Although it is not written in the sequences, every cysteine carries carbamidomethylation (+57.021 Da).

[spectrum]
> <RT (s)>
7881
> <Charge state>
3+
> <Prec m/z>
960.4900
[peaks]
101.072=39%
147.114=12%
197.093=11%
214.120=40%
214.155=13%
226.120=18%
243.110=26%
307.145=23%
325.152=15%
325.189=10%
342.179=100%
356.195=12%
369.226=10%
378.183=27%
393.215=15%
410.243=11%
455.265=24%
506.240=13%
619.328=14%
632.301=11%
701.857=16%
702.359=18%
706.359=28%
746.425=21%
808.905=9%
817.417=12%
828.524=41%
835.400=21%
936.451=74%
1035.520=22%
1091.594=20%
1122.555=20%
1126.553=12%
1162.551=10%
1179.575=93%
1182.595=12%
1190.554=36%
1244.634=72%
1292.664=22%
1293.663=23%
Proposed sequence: EKSCNCLLLKVNQIGSVTESLQACK, confident
Share of listed intensity explained: 68% | Bonds covered: 13 of 24 | Species: Homo sapiens | Measured neutral mass: 2878.448 Da | Residues the ladder does not order: E1-K10, V11-Q13
Interpreted peaks:
147.114 → y1
307.145 → y2
378.183 → y3
506.240 → y4
619.328 → y5
706.359 → y6
835.400 → y7
936.451 → y8
1035.520 → y9
1122.555 → y10
1179.575 → y11
1292.664 → y12
817.417 → y15^2+
1162.551 → y11-17
701.857 → y13-18^2+
808.905 → y15-17^2+
214.120 → int. VN
243.110 → int. NQ
342.179 → int. VNQ
356.195 → int. NQI
455.265 → int. VNQI
101.072 → Imm-Q
702.359 → y13-18^2+ M+1
1293.663 → y12 M+1

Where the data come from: The sample originates from Homo sapiens. Conditions of this sample: material: cell line. Fragmentation by HCD.